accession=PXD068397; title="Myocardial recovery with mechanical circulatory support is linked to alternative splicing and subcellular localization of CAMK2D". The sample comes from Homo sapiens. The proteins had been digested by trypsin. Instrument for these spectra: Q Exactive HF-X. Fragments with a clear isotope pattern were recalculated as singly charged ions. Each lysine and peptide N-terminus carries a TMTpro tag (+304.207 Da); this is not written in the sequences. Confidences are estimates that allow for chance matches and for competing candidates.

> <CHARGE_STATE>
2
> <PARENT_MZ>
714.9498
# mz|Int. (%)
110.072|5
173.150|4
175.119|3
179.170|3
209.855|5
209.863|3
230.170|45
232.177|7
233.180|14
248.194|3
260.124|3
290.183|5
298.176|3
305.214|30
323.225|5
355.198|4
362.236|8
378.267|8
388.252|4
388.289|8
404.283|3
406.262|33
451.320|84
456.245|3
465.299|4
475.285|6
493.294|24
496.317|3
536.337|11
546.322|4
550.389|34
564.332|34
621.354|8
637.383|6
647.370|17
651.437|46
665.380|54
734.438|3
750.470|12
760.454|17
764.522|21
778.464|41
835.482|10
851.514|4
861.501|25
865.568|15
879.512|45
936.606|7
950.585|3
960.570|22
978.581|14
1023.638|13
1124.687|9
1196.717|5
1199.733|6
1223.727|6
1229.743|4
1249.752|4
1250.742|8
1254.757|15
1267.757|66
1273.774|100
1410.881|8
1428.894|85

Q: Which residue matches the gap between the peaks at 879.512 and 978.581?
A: The spacing comes out at 99.069. That corresponds to valine (V), residue mass 99.068.

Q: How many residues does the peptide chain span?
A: 8 residues long.

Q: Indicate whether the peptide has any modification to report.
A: Modifications to report: none.

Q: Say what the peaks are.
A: 451.320 [y1+], 550.389 [y2+], 651.437 [y3+], 764.522 [y4+], 865.568 [y5+], 936.606 [y6+], 1023.638 [y7+], 406.262 [b1+], 493.294 [b2+], 564.332 [b3+], 665.380 [b4+], 778.464 [b5+], 879.512 [b6+], 978.581 [b7+], 475.285 [b2-H2O+], 546.322 [b3-H2O+], 647.370 [b4-H2O+], 760.454 [b5-H2O+], 861.501 [b6-H2O+], 960.570 [b7-H2O+], 378.267 [a1+], 465.299 [a2+], 536.337 [a3+], 637.383 [a4+], 750.470 [a5+], 851.514 [a6+], 950.585 [a7+], 1428.894 [p+], 260.124 [int SAT], 305.214 [tag ion]

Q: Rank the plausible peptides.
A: TSATLTVK [0.99]

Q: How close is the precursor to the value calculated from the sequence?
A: Since the calculated m/z is 714.9495, the error works out to +0.4 ppm.